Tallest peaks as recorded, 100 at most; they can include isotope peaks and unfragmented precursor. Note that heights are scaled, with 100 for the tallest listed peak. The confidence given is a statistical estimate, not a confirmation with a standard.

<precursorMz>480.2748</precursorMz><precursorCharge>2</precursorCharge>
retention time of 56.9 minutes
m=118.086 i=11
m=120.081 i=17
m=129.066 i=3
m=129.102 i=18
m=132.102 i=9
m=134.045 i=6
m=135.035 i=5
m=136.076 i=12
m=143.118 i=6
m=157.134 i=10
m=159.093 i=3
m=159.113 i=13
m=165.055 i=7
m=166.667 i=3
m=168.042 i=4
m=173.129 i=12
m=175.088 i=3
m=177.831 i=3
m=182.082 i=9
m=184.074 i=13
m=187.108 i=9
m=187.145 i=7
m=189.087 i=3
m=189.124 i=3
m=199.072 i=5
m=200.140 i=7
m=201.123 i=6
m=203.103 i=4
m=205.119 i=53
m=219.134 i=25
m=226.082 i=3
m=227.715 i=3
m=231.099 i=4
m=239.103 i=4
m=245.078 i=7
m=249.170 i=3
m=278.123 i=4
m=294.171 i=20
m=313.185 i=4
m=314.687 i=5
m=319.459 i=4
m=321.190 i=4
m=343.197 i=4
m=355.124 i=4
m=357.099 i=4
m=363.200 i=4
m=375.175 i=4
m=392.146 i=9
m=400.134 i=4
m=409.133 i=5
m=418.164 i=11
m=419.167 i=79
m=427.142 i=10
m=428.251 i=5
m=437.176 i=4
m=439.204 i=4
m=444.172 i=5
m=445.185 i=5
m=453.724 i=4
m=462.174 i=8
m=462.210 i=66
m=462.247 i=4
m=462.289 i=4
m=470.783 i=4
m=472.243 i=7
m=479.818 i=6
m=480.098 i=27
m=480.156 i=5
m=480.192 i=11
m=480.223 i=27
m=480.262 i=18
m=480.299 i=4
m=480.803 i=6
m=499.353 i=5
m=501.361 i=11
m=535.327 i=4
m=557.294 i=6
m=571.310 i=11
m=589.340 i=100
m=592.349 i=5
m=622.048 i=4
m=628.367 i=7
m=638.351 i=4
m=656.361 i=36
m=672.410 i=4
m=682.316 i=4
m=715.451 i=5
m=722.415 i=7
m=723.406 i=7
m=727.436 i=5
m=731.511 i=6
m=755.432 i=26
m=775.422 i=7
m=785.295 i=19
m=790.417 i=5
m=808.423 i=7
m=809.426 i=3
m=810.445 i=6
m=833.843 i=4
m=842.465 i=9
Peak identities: 118.086 -> y1; 205.119 -> y2; 775.422 -> y7; 428.251 -> b4; 557.294 -> b5; 656.361 -> b6; 755.432 -> b7; 842.465 -> b8; 187.108 -> y2-18; 638.351 -> b6-18; 157.134 -> a2; 628.367 -> a6; 727.436 -> a7
Assignment: ALKDEVVSV
P(correct): 99%
Other possibilities: none
PTMs: none
Elemental formula: C42H74N10O15
Matched intensity: 18%
Backbone bonds with an ion: 6 of 8
From protein: Protein BCAP (ODF2L, Q9ULJ1)
Protein's organism: Homo sapiens
Residues the ladder does not order: A1-L2, K3-D4

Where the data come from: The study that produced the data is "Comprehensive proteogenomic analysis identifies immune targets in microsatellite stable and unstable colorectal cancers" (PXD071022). The sample derives from Homo sapiens. Sample conditions: material: primary tumor tissue (colon); clinical group: colorectal signet ring cell carcinoma; extract: HLA class I peptides (W6/32 immunoprecipitation). Enzyme field: none; sample not digested. MS instrument: Orbitrap Ascend.